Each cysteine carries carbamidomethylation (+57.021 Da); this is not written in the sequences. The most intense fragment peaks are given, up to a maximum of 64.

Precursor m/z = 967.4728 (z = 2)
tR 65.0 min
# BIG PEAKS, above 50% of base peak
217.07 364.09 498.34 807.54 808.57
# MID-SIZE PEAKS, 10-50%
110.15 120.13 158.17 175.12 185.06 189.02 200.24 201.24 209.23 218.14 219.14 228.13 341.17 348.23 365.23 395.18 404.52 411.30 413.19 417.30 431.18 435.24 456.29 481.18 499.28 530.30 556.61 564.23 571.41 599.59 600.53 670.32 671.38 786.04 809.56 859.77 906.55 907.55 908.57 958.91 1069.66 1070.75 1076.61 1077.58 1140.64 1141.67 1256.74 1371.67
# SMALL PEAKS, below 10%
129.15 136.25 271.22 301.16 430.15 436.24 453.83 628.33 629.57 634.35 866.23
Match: SEFAEN[Deamidated]DAYVHATPLIR
ID confidence: 90%
Mods: deamidation on N6 | Precursor error: +4.8 ppm | Share of listed intensity explained: 49% | Bond coverage: 12 of 16 | Precursor neutral mass: 1932.931 Da | Order not shown by the fragments: S1-E2, A12-T13, P14-I16
Marked peaks: 175.12 [y1], 498.34 [y4], 670.32 [y6], 807.54 [y7], 906.55 [y8], 453.83 [y8++], 1069.66 [y9], 1140.64 [y10], 628.33 [y11++], 786.04 [y14++], 217.07 [b2], 364.09 [b3], 435.24 [b4], 564.23 [b5], 158.17 [y1-NH3], 271.22 [y2-NH3], 189.02 [a2], 110.15 [Imm-H], 120.13 [Imm-F], 365.23 [b3 isotope], 436.24 [b4 isotope], 499.28 [y4 isotope]

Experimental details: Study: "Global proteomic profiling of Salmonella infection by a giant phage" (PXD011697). The sample was sourced from Salmonella phage SPN3US. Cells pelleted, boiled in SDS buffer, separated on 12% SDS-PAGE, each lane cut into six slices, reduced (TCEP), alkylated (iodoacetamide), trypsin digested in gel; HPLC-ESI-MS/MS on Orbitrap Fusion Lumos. Recorded for this sample: material: cells; medium: M9CA medium with glucose. Digested with trypsin. What were the spectra measured on? Orbitrap Fusion Lumos. Fragment m/z values are accurate only to about 0.5.